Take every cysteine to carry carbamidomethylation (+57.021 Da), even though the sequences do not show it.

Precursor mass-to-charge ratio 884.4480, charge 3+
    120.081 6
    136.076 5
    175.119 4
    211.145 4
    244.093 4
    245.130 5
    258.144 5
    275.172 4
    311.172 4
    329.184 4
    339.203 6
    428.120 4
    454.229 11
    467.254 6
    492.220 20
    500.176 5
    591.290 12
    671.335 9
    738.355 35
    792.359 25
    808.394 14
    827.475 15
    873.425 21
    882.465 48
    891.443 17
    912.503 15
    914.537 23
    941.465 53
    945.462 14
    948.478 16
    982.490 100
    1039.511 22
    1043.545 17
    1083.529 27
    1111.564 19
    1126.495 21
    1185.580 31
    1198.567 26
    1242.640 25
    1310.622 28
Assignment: WTLNLATSDLPLQDTPFFVGCQK
Confidence: probable
PTMs: only the fixed ones; Molecular formula: C121H183N29O36S; Precursor error: +4.5 ppm; Share of listed intensity explained: 36%; Precursor neutral mass: 2650.322 Da; Residues the ladder does not order: W1-Q13, P16-F17, G20-C21, Q22-K23
Annotated peaks:
- 275.172: y2
- 492.220: y4
- 591.290: y5
- 738.355: y6
- 982.490: y8
- 1083.529: y9
- 1198.567: y10
- 258.144: y2-NH3
- 311.172: int. TLN-H2O
- 329.184: int. TLN
- 339.203: int. PLQ
- 454.229: int. PLQD
- 120.081: Imm-F

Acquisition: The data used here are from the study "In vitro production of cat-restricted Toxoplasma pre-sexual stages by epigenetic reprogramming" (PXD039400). Organisms in this study: Homo sapiens and Toxoplasma gondii RH. Sample details: strain: RH AP2XII-1 mAID / AP2XI-2 mAID; material: infected human foreskin fibroblast cells; genotype: AP2XII-1 and AP2XI-2 conditional double knockdown (auxin-inducible degron); treatment: indole-3-acetic acid (AP2 depletion); time: 48 h; medium: DMEM with 10% fetal bovine serum. Protease for the digest: trypsin. The spectra were recorded on Q Exactive HF.